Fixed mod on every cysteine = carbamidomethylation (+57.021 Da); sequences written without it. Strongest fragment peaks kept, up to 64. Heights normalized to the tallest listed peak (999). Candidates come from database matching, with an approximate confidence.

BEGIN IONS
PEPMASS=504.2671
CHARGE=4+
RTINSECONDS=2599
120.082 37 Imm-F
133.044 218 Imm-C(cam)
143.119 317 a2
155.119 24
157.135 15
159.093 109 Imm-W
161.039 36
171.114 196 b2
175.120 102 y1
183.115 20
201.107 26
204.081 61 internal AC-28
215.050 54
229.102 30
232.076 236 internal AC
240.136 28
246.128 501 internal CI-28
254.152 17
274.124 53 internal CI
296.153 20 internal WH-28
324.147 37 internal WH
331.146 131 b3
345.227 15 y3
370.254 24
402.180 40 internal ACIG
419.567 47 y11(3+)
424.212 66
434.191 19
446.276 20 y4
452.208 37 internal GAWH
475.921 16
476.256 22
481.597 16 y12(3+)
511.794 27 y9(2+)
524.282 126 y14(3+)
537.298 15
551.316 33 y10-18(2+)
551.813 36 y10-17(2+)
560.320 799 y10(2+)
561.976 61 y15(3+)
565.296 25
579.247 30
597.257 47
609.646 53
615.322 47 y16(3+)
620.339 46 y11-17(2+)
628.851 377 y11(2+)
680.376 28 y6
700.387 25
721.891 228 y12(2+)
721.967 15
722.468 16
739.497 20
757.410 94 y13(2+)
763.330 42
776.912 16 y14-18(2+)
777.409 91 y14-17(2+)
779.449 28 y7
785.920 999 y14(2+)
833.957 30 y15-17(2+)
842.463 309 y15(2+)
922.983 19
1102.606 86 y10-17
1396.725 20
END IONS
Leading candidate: VACIGAWHPSRVSFTVAR
Probability: 99%
Next best: none in contention
PTMs: only the fixed ones | Calculated monoisotopic mass: 2013.0367 Da | Matched intensity: 89% | Bond coverage: 13 of 17 | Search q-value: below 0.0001 | Source protein: 60S ribosomal protein L3 (LOC113506956, A0A7E5WYP5) | Taxon: Trichoplusia ni

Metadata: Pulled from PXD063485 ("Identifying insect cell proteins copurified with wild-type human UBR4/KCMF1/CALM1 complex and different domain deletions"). This sample is of Trichoplusia ni origin. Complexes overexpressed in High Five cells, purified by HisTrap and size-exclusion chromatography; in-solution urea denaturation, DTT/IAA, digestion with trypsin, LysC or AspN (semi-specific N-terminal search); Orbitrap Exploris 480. The sample: strain: High Five cells; material: purified recombinant human UBR4/KCMF1/CALM1 complex with copurified insect proteins; extract: HisTrap affinity and size-exclusion purification. The proteins were cleaved with trypsin. Spectra from Orbitrap Exploris 480, fragmentation method HCD.